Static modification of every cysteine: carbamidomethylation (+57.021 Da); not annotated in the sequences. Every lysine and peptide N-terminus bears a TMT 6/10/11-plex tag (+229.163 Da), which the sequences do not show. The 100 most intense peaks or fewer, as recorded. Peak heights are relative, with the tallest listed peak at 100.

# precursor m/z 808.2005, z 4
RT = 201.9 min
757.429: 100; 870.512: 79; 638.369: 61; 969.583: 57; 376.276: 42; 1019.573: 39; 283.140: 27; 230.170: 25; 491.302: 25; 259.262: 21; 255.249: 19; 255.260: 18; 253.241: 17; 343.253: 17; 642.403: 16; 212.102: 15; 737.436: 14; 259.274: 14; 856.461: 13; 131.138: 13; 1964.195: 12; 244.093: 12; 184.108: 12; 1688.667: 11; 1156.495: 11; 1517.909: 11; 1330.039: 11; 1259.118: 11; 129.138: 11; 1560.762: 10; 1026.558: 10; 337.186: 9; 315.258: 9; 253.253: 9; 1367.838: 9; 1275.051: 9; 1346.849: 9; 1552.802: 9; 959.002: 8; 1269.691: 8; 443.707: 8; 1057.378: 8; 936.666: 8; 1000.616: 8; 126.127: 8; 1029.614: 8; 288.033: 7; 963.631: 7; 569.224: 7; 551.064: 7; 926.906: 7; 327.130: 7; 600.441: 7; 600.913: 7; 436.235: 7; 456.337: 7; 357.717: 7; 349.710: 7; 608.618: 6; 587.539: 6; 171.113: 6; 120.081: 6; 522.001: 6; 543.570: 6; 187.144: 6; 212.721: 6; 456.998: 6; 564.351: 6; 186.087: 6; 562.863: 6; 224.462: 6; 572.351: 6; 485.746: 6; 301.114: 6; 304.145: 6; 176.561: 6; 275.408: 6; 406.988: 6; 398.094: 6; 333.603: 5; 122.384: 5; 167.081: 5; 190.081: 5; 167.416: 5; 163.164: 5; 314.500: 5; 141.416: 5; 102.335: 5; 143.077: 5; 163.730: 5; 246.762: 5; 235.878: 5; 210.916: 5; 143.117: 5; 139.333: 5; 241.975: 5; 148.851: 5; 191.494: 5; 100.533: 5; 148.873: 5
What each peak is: y1 = 376.276, y2 = 491.302, y3 = 638.369, y4 = 737.436, y7 = 1019.573, b1 = 343.253, b2 = 456.337, b4 = 642.403, b5 = 757.429, b6 = 870.512, b7 = 969.583, b10 = 1269.691, a1 = 315.258, int GI-CO = 143.117, int GI = 171.113, int PN-CO = 184.108, int NA = 186.087, int PN = 212.102, int QD = 244.093, int PNA = 283.140, int QDG = 301.114, immonium F = 120.081, cleaved tag = 230.170, reporter = 126.127, reporter = 129.138, reporter = 131.138
Candidate: LIADDLVQDGATIQTGIGSLPNAVFDK
P(correct): 0.90
Chemical formula: C138[13C]8H239N33[15N]2O46 | Monoisotopic mass: 3228.7648 Da | Share of listed intensity explained: 52% | Protein: Acetyl-CoA hydrolase (MGAL_10B032800, A0A8B6EXG2) | Residues: 1000-1026 | Organism: Mytilus galloprovincialis | Precursor neutral mass: 3228.773 Da | Stretches of unproven order: A3-D4, Q8-G10, A11-L20, P21-A23

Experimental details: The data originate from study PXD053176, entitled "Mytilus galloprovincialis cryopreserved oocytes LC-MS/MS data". The specimen is from Mytilus galloprovincialis. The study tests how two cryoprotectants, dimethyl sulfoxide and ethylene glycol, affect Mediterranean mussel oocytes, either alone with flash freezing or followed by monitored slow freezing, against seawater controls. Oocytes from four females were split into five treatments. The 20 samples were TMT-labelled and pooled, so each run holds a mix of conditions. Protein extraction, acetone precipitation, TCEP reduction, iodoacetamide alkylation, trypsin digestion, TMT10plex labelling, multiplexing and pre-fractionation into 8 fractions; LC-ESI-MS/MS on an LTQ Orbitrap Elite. enzyme=trypsin. The mass spectrometer used for acquisition was LTQ Orbitrap Elite.